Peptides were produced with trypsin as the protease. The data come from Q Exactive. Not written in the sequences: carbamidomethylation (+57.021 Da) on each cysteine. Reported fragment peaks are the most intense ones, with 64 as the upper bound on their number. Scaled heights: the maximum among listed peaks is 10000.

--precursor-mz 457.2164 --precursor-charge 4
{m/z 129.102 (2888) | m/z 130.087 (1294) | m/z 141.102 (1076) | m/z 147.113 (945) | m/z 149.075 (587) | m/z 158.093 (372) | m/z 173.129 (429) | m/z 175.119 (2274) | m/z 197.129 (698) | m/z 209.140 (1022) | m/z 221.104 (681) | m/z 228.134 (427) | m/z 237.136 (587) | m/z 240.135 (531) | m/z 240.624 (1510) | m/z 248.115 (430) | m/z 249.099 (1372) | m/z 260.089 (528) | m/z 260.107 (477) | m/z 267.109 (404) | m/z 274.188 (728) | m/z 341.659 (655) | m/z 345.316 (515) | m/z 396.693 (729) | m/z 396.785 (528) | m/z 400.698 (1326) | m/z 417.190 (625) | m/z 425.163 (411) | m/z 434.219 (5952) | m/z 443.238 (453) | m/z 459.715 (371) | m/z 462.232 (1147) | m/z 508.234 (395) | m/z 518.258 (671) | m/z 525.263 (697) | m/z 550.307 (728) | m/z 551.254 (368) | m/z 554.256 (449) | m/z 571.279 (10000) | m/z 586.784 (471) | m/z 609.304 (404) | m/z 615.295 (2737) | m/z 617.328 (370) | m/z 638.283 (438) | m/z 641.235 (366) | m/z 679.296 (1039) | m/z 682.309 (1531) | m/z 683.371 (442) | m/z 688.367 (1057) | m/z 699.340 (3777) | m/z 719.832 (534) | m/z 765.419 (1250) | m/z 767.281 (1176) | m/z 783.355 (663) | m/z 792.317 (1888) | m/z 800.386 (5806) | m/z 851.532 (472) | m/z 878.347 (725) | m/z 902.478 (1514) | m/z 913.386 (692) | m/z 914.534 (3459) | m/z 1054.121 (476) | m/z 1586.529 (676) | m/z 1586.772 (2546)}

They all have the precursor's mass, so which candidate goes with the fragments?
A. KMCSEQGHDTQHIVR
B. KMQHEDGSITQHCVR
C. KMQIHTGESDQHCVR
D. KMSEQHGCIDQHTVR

Best fit: B

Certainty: 99%
Interpreted peaks: 158.09 y1-NH3, 175.12 y1, 249.10 int(HE-H2O), 260.09 int(DGS), 260.11 int(MQ), 267.11 int(HE), 274.19 y2, 341.66 y5-NH3++, 400.70 y6++, 417.19 y3-NH3, 434.22 y3, 508.23 b4-NH3, 525.26 b4, 551.25 b14+++, 554.26 y4-NH3, 571.28 y4, 586.78 y10++, 682.31 y5-NH3, 699.34 y5, 719.83 y12++, 783.36 y6-NH3, 800.39 y6, 913.39 b8